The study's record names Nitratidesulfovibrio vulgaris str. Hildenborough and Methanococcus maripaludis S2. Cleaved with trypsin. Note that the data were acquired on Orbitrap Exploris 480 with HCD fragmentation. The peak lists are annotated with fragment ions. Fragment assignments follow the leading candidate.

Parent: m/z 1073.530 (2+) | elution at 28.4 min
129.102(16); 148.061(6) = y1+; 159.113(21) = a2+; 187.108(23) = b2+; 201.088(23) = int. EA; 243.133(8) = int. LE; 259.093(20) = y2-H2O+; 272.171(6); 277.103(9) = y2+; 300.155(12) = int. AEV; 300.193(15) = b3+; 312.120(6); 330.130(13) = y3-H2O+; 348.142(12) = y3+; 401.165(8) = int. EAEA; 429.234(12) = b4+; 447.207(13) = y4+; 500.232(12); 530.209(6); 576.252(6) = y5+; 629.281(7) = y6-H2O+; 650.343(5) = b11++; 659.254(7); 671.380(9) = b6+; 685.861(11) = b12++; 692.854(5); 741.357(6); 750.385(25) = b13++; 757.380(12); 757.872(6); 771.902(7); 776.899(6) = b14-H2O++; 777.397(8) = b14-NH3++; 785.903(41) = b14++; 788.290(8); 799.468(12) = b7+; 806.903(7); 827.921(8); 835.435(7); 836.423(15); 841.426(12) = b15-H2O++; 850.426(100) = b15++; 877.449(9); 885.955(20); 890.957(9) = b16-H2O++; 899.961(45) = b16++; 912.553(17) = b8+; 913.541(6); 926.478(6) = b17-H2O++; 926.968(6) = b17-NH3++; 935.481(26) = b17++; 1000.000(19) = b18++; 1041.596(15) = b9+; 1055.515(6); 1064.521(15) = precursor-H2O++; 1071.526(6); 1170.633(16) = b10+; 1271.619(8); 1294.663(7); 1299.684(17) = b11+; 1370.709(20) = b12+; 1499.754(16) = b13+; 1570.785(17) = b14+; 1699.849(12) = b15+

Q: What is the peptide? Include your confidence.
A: SVLEKNKIEEEAEAEVAEE
Assignment confidence: 0.99

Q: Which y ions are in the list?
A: y1, y2, y3, y4 and y5.

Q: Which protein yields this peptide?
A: Small ribosomal subunit protein eS24 (rps24e, P61193, Methanococcus maripaludis), residues 84 to 102.